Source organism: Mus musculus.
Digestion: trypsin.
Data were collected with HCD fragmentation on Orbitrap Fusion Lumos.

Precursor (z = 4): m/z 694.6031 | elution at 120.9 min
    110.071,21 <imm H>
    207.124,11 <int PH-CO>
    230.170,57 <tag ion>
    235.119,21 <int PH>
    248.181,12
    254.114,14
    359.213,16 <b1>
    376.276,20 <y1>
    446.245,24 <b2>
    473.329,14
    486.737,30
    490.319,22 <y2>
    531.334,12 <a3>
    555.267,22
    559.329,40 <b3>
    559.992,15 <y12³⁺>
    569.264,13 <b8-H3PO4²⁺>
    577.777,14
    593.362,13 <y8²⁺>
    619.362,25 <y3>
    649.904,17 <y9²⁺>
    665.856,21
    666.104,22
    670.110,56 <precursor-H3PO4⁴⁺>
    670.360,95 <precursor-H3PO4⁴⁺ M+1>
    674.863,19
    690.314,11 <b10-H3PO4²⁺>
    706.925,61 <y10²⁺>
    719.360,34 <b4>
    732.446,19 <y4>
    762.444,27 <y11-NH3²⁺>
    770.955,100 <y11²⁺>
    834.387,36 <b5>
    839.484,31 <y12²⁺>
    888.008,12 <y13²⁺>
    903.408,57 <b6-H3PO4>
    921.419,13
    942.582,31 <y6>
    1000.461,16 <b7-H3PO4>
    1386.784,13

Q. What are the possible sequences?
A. (+229.16)-ESLC(+57.02)DS(+79.97)PHQNLSRPLLENK(+229.16) (very high, 99%)

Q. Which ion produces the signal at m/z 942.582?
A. Ion: y6. m/z: 942.582. Corresponds to the last 6 residues (PLLENK), charge 1+.

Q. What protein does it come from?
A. U2 snRNP-associated SURP motif-containing protein (U2surp, Q6NV83), residues 62 to 80.

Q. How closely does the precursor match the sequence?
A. Since the calculated m/z is 694.6030, the error works out to +0.2 ppm.